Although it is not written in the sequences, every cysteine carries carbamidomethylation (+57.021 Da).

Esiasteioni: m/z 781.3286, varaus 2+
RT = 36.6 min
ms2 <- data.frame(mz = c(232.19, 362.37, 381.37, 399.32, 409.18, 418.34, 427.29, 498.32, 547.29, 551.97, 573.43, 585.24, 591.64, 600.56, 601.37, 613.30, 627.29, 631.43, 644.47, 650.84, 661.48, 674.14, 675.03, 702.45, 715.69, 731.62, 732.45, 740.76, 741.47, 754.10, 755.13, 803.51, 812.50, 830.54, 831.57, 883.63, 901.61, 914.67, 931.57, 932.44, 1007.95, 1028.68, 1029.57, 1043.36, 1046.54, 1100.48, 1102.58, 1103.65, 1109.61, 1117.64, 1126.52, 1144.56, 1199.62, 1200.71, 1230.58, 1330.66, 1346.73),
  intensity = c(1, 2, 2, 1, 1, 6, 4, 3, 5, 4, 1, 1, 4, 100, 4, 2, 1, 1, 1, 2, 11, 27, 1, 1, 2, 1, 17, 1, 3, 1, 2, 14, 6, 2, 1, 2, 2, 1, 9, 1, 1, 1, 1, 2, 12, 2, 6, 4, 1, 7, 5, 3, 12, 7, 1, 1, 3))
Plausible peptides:
1) EDSLADQAANEWGR | very high
PTMs: none
Molecular formula: C64H96N20O26
Theoretical neutral mass: 1560.6805 Da
Precursor mass error: -24.2 ppm
Backbone bonds with an ion: 9 of 13
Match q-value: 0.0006
Peptide ends: one end was not made by the enzyme
Fragment ions: 418.34 [y3], 427.29 [b4-H2O], 498.32 [b5-H2O], 547.29 [y4], 613.30 [b6-H2O], 661.48 [y5], 732.45 [y6], 741.47 [b7-H2O], 803.51 [y7], 812.50 [b8-H2O], 830.54 [b8], 831.57 [b8 iso1], 931.57 [y8], 932.44 [y8 iso1], 1046.54 [y9], 1117.64 [y10], 1126.52 [b11-H2O], 1144.56 [b11], 1330.66 [b12]

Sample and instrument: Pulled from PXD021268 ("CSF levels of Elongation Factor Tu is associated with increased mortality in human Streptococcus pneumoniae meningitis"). Origin (species): Homo sapiens. Conditions of this sample: material: cerebrospinal fluid; clinical group: pneumococcal meningitis; time: hospital admission, before antibiotics. The protease used was trypsin. MS instrument: LTQ Orbitrap | fragmentation: CID. Low-resolution MS/MS; allow 0.5 m/z on fragment masses.